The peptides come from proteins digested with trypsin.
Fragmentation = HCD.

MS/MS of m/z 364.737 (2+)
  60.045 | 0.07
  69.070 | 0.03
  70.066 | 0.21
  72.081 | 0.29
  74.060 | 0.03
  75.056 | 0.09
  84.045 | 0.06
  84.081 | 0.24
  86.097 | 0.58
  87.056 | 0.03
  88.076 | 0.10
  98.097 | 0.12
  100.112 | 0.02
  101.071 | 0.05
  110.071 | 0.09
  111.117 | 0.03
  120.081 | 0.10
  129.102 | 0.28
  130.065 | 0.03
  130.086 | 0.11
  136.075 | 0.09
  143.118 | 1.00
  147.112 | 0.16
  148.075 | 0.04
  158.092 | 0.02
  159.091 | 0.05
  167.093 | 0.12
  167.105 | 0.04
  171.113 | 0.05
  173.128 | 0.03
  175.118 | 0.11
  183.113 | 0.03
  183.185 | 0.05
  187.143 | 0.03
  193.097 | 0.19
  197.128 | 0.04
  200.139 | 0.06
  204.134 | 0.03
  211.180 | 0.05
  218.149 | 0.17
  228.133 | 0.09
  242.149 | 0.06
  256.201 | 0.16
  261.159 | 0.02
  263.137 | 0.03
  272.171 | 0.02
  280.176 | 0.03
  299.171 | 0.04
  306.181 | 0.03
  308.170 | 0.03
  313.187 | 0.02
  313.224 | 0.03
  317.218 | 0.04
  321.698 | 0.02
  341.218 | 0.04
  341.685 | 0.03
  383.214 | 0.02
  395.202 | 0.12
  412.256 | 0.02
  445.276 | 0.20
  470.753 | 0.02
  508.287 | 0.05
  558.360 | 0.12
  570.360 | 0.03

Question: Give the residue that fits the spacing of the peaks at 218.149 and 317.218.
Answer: Delta = 99.069; match: valine (V) (residue mass 99.068).

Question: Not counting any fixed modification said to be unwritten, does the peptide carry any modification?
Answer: Yes. Modification entry: carbamidomethylation on the N-terminus.

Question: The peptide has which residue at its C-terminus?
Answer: K, that is, lysine.

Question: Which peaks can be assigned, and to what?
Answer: 147.112 [y1 +K], 218.149 [y2 +A], 317.218 [y3 +V], 445.276 [y5 +GA], 558.360 [y6 +L], 171.113 [b1 +[Carbamidomethyl]-I], 341.218 [b3 +LG], 412.256 [b4 +A], 129.102 [y1-H2O], 130.086 [y1-NH3], 200.139 [y2-H2O], 143.118 [a1], 256.201 [a2], 313.224 [a3], 228.133 [internal GAV], 242.149 [internal LGA], 299.171 [internal GAVA], 72.081 [V immonium], 84.081 [K-NH3 immonium], 86.097 [L/I immonium]

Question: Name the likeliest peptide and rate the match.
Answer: {"[Carbamidomethyl]-ILGAVAK": 0.90}